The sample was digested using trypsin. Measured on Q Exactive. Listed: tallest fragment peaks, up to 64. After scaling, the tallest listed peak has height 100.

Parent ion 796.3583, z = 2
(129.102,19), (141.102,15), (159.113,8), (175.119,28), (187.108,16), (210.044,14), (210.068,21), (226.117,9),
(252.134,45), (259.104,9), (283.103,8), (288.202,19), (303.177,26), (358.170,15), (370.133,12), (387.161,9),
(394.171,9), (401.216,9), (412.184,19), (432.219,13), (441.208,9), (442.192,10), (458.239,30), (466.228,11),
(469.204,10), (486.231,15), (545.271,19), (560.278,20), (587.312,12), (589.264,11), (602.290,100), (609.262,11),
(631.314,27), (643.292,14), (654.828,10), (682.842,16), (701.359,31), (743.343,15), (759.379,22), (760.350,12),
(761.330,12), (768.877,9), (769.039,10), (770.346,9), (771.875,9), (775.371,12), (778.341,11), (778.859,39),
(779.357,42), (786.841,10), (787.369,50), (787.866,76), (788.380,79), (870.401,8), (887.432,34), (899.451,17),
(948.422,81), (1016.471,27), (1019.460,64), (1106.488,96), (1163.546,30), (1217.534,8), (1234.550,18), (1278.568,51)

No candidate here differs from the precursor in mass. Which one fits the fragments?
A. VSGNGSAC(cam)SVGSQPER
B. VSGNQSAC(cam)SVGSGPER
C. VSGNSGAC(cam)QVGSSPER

Option B, VSGNQSAC(cam)SVGSGPER.

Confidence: firm
Assignments: 159.113 [a2] | 175.119 [y1] | 187.108 [b2] | 226.117 [b3-H2O] | 259.104 [internal SGN] | 358.170 [b4] | 387.161 [internal SGNQ] | 401.216 [y3] | 441.208 [y4-NH3] | 458.239 [y4] | 469.204 [b5-NH3] | 486.231 [b5] | 545.271 [y5] | 602.290 [y6] | 609.262 [y12-NH3++] | 701.359 [y7] | 948.422 [y9] | 1019.460 [y10] | 1106.488 [y11] | 1217.534 [y12-NH3] | 1234.550 [y12]